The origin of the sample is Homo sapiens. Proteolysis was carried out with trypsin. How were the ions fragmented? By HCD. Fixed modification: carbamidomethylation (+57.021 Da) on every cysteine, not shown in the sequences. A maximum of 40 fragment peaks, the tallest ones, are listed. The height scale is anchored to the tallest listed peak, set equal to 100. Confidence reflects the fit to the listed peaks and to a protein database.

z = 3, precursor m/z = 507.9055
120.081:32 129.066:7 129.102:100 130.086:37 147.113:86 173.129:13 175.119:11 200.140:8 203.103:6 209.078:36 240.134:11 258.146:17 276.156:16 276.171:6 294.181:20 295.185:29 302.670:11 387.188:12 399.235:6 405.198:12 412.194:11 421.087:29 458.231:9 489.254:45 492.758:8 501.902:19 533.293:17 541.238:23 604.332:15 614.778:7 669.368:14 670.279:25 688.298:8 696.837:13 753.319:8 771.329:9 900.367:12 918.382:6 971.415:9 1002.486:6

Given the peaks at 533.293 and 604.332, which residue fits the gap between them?
The residue mass of alanine (A) is 71.037, which matches the gap of 71.039.

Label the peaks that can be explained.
[(147.113, "y1"), (276.156, "y2"), (405.198, "y3"), (203.103, "y3^2"), (533.293, "y4"), (604.332, "y5"), (302.670, "y5^2"), (696.837, "y12^2"), (688.298, "b6"), (918.382, "b8"), (129.102, "y1-18"), (130.086, "y1-17"), (258.146, "y2-18"), (387.188, "y3-18"), (412.194, "b4-18"), (541.238, "b5-18"), (670.279, "b6-18"), (771.329, "b7-18"), (900.367, "b8-18"), (971.415, "b9-18"), (614.778, "b11-18^2"), (501.902, "prec-18^3"), (200.140, "internal AK")]

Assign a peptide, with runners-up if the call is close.
EGSREETEAKEEK [99%]

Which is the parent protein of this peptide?
Rho GTPase-activating protein 30 (ARHGAP30, Q7Z6I6), residues 707 to 719.

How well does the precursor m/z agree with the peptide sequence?
Since the calculated m/z is 507.9058, the error works out to -0.5 ppm.

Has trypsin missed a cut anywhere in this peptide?
n = 2; after R4 and K10.